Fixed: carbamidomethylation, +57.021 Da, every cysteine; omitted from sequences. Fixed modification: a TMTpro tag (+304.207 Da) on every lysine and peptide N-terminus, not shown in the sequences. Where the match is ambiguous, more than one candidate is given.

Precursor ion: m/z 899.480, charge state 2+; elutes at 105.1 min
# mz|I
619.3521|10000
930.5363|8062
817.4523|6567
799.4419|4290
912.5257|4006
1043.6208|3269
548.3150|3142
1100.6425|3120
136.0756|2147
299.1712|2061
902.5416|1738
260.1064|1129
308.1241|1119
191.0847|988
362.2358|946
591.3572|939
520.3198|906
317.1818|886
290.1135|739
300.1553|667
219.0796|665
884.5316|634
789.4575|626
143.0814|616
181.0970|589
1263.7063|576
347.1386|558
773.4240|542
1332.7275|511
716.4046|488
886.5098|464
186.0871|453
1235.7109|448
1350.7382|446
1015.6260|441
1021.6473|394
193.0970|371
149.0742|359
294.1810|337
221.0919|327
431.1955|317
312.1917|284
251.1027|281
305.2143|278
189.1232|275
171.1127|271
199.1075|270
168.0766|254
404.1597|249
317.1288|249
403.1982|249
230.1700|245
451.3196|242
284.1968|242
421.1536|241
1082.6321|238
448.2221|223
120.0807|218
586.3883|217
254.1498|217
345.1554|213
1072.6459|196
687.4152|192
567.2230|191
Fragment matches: 136.0756 imm. Y, 171.1127 y2-H2O, 181.0970 internal PT-H2O, 186.0871 internal QG, 189.1232 y2, 191.0847 internal SM-CO, 193.0970 internal GY-CO, 199.1075 internal PT, 219.0796 internal SM, 221.0919 internal GY, 251.1027 internal YS, 260.1064 internal MQ, 284.1968 internal LIG, 290.1135 internal GYS-H2O, 294.1810 internal PTL-H2O, 299.1712 y3-H2O, 300.1553 y3-NH3, 305.2143 whole tag, 308.1241 internal GYS, 312.1917 internal PTL, 317.1288 internal MQG, 317.1818 y3, 347.1386 internal SMQ, 362.2358 b1, 404.1597 internal SMQG, 431.1955 y4-NH3, 448.2221 y4, 520.3198 a2, 548.3150 b2, 591.3572 a3, 619.3521 b3, 716.4046 b4, 789.4575 a5, 799.4419 b5-H2O, 817.4523 b5, 902.5416 a6, 912.5257 b6-H2O, 930.5363 b6, 1015.6260 a7, 1043.6208 b7, 1072.6459 a8, 1082.6321 b8-H2O, 1100.6425 b8, 1235.7109 a9, 1263.7063 b9, 1332.7275 b10-H2O, 1350.7382 b10
First choice: GWAPTLIGYSMQGL, probability 99%
Molecular formula: C77[13C]7H129N17[15N]2O22S; Calculated monoisotopic mass: 1796.9456 Da; Explained intensity: 92%; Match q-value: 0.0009; Taxon: Rattus norvegicus; Residues the ladder does not order: G13-L14

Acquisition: Sample from Rattus norvegicus. Experimental condition: material: hippocampus; time: young adult (8 weeks old at start); tmt mix: ethanol gavage and water gavage rats; fraction: 17. Cleavage enzyme: trypsin. MS instrument: Q Exactive HF.